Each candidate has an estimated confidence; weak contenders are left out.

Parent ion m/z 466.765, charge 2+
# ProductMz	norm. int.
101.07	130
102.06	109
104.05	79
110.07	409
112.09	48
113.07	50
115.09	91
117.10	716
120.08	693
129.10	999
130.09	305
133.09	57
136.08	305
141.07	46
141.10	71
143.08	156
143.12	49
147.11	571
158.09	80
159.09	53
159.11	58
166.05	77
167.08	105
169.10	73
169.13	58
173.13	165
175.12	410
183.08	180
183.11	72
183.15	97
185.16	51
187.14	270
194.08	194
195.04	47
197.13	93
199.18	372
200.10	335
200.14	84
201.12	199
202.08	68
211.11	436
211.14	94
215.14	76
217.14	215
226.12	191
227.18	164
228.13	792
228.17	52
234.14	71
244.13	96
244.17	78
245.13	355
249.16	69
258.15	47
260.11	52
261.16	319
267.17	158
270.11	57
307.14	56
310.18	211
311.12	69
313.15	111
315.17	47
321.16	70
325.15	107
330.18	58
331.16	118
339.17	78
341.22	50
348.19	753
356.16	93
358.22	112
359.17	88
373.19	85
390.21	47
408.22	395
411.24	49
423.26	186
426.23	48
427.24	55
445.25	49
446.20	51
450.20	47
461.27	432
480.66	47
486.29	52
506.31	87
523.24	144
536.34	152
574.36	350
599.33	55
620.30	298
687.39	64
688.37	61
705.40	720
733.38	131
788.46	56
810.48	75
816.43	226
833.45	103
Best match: VQMLLSNK - almost certain, 99%
Molecular formula: C40H73N11O12S
Calculated monoisotopic mass: 931.5161 Da
Matched intensity: 42%
Cleavages seen: 7 of 7
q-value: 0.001
Protein: Pre-mRNA-processing-splicing factor 8 (Prp8, A1Z8U0)
Position in protein: 2319-2326
Order taken from the database: none
Peak identities: 101.07 (immonium Q), 104.05 (immonium M), 129.10 (y1-H2O), 130.09 (y1-NH3), 147.11 (y1), 200.14 (a2), 211.11 (b2-NH3), 228.13 (b2), 244.13 (y2-NH3), 261.16 (y2), 315.17 (internal-LSN), 330.18 (y3-H2O), 331.16 (y3-NH3), 348.19 (y3), 358.22 (internal-MLL), 359.17 (b3), 373.19 (internal-QML), 408.22 (y7-H2O 2+), 445.25 (internal-MLLS), 461.27 (y4), 574.36 (y5), 688.37 (y6-NH3), 705.40 (y6), 816.43 (y7-NH3), 833.45 (y7)

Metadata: Sampled organism(s): Drosophila melanogaster. The proteins had been digested by trypsin. Data were collected with HCD fragmentation on Q Exactive.